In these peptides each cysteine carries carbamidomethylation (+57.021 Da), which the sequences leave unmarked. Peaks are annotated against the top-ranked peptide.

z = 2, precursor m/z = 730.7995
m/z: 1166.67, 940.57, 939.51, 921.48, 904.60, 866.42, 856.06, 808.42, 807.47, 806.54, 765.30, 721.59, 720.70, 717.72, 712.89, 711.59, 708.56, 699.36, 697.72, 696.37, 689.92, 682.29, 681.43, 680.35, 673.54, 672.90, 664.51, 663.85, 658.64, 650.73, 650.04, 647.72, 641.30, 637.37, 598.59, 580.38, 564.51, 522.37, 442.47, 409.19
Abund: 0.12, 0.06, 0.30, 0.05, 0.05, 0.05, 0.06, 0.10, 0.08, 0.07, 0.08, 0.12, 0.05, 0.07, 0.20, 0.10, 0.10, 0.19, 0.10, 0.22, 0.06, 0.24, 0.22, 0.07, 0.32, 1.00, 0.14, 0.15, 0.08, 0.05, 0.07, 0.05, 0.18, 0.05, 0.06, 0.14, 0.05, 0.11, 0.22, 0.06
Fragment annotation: b3 at 409.19, y4 at 442.47, b4 at 522.37, y6-H3PO4 at 598.59, b5 at 637.37, p-H3PO4++ at 682.29, y6 at 696.37, b6 at 765.30, y7-H2O at 806.54, y7-NH3 at 807.47, y8 at 939.51, y8 isotope at 940.57, y10 at 1166.67
Match: M(+15.99)M(+15.99)NLDQSS(+79.97)PVAR
Estimated confidence: 80%
Not ruled out: M(+15.99)M(+15.99)NLDQS(+79.97)SPVAR (confidence 20%)
From protein: Protein DEFECTIVE IN MERISTEM SILENCING 3 (DMS3, Q94A79); Organism: Arabidopsis thaliana; Observed mass: 1459.584 Da

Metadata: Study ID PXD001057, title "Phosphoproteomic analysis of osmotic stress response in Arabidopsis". The specimen is from Arabidopsis thaliana. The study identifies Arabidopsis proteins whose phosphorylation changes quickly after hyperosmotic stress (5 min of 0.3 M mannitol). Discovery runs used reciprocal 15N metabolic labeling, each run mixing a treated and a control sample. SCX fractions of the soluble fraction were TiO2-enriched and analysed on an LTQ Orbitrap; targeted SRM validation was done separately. Sample details: strain: Columbia-0; genotype: wild type; time: 10 d growth, 5 min treatment; medium: modified Murashige and Skoog liquid medium with 1% sucrose; extract: soluble fraction, phosphopeptides enriched by TiO2; fraction: SCX fraction 5. Measured on LTQ Orbitrap. The fragment scans are low resolution (about ±0.5 m/z).